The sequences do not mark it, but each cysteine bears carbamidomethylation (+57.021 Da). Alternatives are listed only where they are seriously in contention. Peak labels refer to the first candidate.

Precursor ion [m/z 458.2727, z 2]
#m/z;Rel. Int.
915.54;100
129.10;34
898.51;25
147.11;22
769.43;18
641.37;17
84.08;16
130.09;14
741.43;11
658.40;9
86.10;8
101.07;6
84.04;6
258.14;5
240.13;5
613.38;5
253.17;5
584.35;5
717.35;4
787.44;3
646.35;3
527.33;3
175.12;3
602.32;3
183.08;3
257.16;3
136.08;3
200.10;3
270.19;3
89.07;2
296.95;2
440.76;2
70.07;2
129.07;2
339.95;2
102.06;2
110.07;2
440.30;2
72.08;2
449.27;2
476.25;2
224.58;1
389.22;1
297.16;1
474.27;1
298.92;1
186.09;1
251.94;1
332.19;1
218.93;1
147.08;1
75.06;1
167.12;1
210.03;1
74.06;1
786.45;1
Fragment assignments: prec (915.54) | y1-H2O (129.10) | y1 (147.11) | b8 (769.43) | b7 (641.37) | immonium K-NH3 (84.08) | y1-NH3 (130.09) | a8 (741.43) | immonium L/I (86.10) | immonium Q (101.07) | immonium Q-NH3 (84.04) | y2-NH3 (258.14) | a7 (613.38) | b2-NH3 (253.17) | b6 (584.35) | y7 (646.35) | b5 (527.33) | y2-H2O (257.16) | b2 (270.19) | b4 (440.30) | prec-H2O^2 (449.27) | y5 (476.25) | y4 (389.22) | y3 (332.19)
Proposed sequence: IRGLSGGQK, 99%
Modifications: none; Intensity explained: 76%; Backbone bonds with an ion: 6 of 8; Neutral mass: 914.531 Da; Order not shown by the fragments: I1-R2, G3-L4

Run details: Organisms in this study: Chlamydomonas reinhardtii and Saccharomyces cerevisiae. The study asks how the ER membrane protein Ema19 affects the fate of mitochondrial precursor proteins that fail to be imported in yeast. Recorded for this sample: material: cell lysate; medium: full medium with 2% glucose; extract: GFP-Trap co-immunoprecipitation, on-bead tryptic digest. Cleaved with trypsin. MS used: Q Exactive HF. Processing: isotope clusters collapsed and converted to charge 1; other peaks left as measured.